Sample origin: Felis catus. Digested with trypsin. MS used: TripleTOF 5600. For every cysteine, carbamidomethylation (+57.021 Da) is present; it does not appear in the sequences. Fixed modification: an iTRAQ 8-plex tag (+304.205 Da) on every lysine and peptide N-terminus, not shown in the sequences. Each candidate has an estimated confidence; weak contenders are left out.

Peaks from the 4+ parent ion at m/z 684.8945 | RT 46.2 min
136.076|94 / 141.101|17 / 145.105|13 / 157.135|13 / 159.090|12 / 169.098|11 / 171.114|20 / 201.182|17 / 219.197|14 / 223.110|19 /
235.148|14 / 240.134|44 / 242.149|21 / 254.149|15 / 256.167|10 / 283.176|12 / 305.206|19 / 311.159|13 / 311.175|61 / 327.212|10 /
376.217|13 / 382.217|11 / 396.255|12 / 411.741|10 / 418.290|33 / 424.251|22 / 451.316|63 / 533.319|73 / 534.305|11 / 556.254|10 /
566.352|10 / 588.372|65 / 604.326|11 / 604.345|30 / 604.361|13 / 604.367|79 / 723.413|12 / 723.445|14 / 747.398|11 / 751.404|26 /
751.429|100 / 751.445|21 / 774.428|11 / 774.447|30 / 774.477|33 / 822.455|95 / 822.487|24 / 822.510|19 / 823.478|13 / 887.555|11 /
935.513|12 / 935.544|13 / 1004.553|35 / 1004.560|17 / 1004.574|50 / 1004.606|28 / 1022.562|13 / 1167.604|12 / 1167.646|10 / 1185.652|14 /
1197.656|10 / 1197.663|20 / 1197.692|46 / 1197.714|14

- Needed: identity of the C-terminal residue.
  K = lysine.

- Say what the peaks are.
  451.316 = y1 +K, 588.372 = y2 +H, 774.447 = y3 +W, 887.555 = y4 +I, 1197.714 = y8, 418.290 = b1 +L, 533.319 = b2 +D, 604.361 = b3 +A, 751.429 = b4 +F, 822.455 = b5 +A, 935.544 = b6 +L, 1022.562 = b7 +S, 1185.652 = b8 +Y, 1004.574 = b7-H2O, 1167.646 = b8-H2O, 171.114 = int. VA, 240.134 = int. PAA, 242.149 = int. VAA, 424.251 = int. PAAAI, 136.076 = imm(Y), 159.090 = imm(W)

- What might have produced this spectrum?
  * LDAFALSYVAALPAAAIWHK: 99%